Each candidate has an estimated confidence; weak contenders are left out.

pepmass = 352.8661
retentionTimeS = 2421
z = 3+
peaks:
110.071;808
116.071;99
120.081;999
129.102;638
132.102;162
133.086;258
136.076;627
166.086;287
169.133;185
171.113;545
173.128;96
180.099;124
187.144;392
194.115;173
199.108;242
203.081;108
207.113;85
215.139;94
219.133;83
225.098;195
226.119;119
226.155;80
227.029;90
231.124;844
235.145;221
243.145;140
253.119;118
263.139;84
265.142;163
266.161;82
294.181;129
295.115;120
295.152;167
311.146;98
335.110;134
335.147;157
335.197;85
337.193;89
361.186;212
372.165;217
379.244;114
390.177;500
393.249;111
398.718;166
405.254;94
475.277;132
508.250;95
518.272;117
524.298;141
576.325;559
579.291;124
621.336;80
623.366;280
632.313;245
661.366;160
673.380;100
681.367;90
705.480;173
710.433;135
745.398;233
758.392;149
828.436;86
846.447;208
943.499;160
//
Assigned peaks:
mz,ion
120.081,F immonium
110.071,H immonium
390.177,y3+
166.086,y1+
632.313,y5+
745.398,y6+
372.165,y3-H2O+
846.447,y7+
943.499,y8+
294.181,b3-H2O+
253.119,y2+
518.272,y4+
828.436,y7-H2O+
Match: LPTINKHSF
Match probability: 99%
Elemental formula: C49H77N13O13
Precursor error: +0.1 ppm
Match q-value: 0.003
From protein: Ral GTPase-activating protein subunit beta (RALGAPB, Q86X10)
Measured neutral mass: 1055.576 Da

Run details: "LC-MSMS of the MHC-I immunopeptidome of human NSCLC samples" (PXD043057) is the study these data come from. Species of origin: Homo sapiens. Experimental condition: material: lung tumor tissue; clinical group: non-small cell lung carcinoma; extract: MHC class I immunoprecipitation (W6/32), eluted peptides. There was no protease digestion in this experiment. MS instrument: orbitrap.